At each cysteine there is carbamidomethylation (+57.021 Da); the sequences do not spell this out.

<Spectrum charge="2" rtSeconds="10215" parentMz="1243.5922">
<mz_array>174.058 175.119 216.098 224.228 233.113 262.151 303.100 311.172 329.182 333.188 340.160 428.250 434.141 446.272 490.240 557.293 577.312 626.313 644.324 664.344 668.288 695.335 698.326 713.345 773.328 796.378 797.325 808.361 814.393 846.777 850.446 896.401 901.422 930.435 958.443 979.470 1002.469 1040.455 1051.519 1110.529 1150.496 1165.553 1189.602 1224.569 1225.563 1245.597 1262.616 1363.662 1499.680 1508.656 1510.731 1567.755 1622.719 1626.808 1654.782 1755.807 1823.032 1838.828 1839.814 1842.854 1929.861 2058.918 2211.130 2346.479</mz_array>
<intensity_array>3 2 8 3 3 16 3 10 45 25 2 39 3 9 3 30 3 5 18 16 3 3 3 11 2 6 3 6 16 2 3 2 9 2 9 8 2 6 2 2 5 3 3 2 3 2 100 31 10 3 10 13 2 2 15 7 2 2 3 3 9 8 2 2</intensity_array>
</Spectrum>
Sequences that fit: {"(+43.01)-ATLVESSTSGFTPGGGGSSVSMIASR": 0.99}
PTMs: carbamylation on the N-terminus | Monoisotopic mass: 2485.1755 Da | Error: -2.3 ppm | Matched intensity: 78% | Backbone bonds with an ion: 19 of 25 | Measured neutral mass: 2485.170 Da
Peak identities:
y1	175.119
b2	216.098
y2	262.151
b3-H2O	311.172
b3	329.182
y3	333.188
b4	428.250
y4	446.272
b5	557.293
y5	577.312
b6-H2O	626.313
b6	644.324
y6	664.344
b7-H2O	713.345
b8-H2O	814.393
y8	850.446
b9-H2O	901.422
b10-H2O	958.443
y11	1051.519
y13	1165.553
b12	1224.569
b12 13C	1225.563
y14-NH3	1245.597
y14	1262.616
y15	1363.662
y16	1510.731
y17	1567.755
y18	1654.782
y20	1842.854

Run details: The sample comes from Homo sapiens. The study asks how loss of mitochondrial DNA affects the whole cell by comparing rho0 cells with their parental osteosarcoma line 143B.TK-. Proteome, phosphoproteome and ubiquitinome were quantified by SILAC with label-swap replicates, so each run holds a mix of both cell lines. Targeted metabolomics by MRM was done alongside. Sample conditions: material: cells; strain: 143B.TK- and its rho0 derivative (mixed); method: SILAC labelling, Q Exactive; silac mix: rho0 cells versus parental 143B.TK- cells. The protease here was trypsin. For these spectra the fragmentation method was HCD.